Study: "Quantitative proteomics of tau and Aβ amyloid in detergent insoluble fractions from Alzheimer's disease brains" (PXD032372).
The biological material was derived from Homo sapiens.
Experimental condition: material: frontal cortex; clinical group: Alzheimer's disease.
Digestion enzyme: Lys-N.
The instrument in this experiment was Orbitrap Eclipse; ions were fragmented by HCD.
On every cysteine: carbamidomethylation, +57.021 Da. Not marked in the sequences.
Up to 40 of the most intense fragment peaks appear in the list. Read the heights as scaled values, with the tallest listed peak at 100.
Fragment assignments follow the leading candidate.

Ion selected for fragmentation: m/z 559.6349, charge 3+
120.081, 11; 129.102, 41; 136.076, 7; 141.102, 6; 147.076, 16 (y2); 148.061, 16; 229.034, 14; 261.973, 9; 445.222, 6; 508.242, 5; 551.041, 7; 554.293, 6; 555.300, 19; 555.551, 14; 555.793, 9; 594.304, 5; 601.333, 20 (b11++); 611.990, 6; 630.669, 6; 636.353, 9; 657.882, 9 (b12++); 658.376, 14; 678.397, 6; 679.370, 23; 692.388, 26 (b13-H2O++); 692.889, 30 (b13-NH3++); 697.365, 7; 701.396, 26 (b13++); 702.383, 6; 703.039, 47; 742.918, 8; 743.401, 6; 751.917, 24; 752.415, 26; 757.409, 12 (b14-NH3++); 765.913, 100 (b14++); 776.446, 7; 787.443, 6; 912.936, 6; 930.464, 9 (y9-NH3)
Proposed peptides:
  KRSALSSSLRDLSEAG (confidence 0.90)
Mass error: -1.5 ppm | Share of listed intensity explained: 39% | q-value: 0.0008 | From protein: IQ motif and SEC7 domain-containing protein 1 (IQSEC1, Q6DN90) | Protein's organism: Homo sapiens | Neutral mass: 1675.883 Da | Order taken from the database: K1-D11, A15-G16